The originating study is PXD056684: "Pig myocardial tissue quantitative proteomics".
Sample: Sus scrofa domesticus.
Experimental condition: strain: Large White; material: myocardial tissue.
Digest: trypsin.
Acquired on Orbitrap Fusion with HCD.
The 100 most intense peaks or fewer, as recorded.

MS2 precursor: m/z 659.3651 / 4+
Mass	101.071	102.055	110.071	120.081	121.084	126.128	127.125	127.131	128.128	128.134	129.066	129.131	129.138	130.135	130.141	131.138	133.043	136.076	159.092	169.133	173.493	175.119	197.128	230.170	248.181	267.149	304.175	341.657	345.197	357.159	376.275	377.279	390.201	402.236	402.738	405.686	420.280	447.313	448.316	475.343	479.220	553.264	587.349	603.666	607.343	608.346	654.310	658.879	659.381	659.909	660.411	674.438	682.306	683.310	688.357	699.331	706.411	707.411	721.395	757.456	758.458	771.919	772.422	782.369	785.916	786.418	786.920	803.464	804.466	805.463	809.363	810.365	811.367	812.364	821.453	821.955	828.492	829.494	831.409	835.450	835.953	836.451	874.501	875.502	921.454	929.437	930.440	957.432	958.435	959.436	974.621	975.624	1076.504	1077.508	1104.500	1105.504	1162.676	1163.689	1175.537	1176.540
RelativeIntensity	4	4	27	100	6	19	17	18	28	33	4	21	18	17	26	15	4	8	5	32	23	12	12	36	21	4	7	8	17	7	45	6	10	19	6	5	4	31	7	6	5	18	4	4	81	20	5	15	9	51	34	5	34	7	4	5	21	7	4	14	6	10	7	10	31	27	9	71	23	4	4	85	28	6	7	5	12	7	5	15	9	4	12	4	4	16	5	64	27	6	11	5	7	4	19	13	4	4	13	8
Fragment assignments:
101.071	imm Q
102.055	imm E
110.071	imm H
126.128	reporter
127.125	reporter
127.131	reporter
128.128	reporter
128.134	reporter
129.131	reporter
129.138	reporter
130.135	reporter
130.141	reporter
131.138	reporter
175.119	y1
230.170	whole tag
587.349	y5
721.395	b11²⁺
757.456	y7
758.458	y7+i
785.916	b12²⁺
786.418	b12²⁺+i
786.920	b12²⁺+2i
828.492	y8
829.494	y8+i
835.450	b13²⁺
835.953	b13²⁺+i
836.451	b13²⁺+2i
Peptide matches:
1. [+229.1629]-AVLSAEQLRDEEVHAGLGELLR | strong, 90%
Calculated monoisotopic mass: 2633.4340 Da; Bond coverage: 7 of 21; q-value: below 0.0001; Observed mass: 2633.431 Da
Probably mixed in: [+229.1629]-C[+57.0215]YEQFFAPVC[+57.0215]AK[+229.1629]/3 at m/z 660.00, with y1 376.275, y2 447.313, b2 553.264, y3 607.343, b3 682.306, y4 706.411, y5 803.464, b4 810.365, y6 874.501, b5 957.432, b6 1104.500, b7 1175.537